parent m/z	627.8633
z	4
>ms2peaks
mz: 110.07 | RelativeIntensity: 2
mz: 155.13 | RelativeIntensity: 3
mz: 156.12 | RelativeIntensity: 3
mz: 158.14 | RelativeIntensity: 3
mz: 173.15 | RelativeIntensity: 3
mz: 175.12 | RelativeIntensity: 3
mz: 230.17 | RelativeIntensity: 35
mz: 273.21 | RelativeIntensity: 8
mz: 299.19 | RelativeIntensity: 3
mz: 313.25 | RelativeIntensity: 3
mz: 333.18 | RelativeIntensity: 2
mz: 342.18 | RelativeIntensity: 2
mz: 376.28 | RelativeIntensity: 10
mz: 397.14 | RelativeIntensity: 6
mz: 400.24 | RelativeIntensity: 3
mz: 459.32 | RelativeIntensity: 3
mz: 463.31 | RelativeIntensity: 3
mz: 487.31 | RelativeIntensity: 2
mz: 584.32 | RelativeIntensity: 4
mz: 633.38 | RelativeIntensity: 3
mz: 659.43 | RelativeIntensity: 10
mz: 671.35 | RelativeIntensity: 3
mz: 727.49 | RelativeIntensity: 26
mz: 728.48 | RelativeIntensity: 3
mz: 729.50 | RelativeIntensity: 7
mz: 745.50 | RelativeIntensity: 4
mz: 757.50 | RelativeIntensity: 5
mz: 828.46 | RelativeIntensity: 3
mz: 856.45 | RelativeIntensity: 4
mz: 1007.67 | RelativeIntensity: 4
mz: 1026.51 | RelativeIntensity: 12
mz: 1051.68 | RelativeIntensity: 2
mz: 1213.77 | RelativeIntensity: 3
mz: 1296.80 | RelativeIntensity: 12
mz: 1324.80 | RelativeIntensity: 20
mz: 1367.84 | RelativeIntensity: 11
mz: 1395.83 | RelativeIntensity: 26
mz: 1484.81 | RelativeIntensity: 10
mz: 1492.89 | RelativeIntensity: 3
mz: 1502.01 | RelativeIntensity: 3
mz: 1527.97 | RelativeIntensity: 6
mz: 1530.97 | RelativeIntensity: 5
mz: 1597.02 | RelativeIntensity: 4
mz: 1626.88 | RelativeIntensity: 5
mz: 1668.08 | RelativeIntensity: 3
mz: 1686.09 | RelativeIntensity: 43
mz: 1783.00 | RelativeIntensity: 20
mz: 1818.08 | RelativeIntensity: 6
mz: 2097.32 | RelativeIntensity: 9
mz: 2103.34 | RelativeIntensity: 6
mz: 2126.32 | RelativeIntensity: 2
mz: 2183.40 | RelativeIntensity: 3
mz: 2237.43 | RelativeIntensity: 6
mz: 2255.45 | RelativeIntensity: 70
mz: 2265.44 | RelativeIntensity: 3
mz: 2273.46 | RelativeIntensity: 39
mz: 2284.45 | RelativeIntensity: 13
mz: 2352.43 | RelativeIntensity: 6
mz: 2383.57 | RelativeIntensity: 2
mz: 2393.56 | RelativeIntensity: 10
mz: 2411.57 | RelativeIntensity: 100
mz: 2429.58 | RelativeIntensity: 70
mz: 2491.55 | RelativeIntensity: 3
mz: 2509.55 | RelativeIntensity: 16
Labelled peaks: 230.17 is cleaved tag, 1395.83 is b9, 1324.80 is b8, 1296.80 is a8, 1367.84 is a9, 376.28 is y1, 584.32 is y9-NH3 2+, 1492.89 is b10, 633.38 is y3, 487.31 is y2-NH3
Top candidate: (+229.16)-RK(+229.16)PPAMGQAPPATNEQK(+229.16)
Match confidence: 90%
Modified residues: a TMT 6/10/11-plex tag on the N-terminus, a TMT 6/10/11-plex tag on K2 and a TMT 6/10/11-plex tag on K17
Formula: C101[13C]12H189N28[15N]3O30S
Theoretical neutral mass: 2507.4251 Da
Error: -0.4 ppm
Matched intensity: 17%
Backbone bonds with an ion: 5 of 16
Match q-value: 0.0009
Organism: Homo sapiens
Residues the ladder does not order: R1-Q8, P11-N14, E15-Q16

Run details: In terms of species, the sample is from Homo sapiens. Sample conditions: strain: iPSC line with NKX2-1 GFP and SFTPC tdTomato reporters; material: iPSC-derived alveolar epithelial type 2 cells; genotype: doxycycline-inducible KRAS G12D in AAVS1; extract: whole proteome; tmt mix: doxycycline vs vehicle. enzyme=trypsin. The mass spectrometer was Q Exactive HF-X. The software merged each recognised isotope cluster into one peak at charge 1.